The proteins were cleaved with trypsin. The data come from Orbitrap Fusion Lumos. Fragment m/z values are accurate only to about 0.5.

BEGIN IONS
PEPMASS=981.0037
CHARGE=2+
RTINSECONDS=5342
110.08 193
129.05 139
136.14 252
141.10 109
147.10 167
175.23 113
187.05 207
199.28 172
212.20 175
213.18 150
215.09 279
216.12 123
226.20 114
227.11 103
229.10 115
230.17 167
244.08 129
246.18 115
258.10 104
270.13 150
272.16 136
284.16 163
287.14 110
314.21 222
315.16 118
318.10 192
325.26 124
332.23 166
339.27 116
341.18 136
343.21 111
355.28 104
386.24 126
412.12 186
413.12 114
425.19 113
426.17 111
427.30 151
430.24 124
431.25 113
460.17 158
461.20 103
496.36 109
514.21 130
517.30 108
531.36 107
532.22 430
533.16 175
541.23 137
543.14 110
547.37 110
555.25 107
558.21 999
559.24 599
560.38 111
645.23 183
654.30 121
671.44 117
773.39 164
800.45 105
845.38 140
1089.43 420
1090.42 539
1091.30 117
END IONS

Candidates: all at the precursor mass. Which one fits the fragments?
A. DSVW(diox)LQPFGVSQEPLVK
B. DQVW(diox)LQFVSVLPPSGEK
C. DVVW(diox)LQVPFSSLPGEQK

Choice C, DVVW(diox)LQVPFSSLPGEQK.

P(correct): 0.90
Ion assignments: 129.05 y1-H2O, 147.10 y1, 187.05 a2, 215.09 b2, 258.10 y2-NH3, 314.21 b3, 386.24 y3-H2O, 461.20 y4, 514.21 b4-H2O, 532.22 b4, 533.16 b4+i, 541.23 y5-NH3, 558.21 y5, 645.23 b5, 654.30 y6-NH3, 671.44 y6, 773.39 b6, 845.38 y8, 1089.43 y10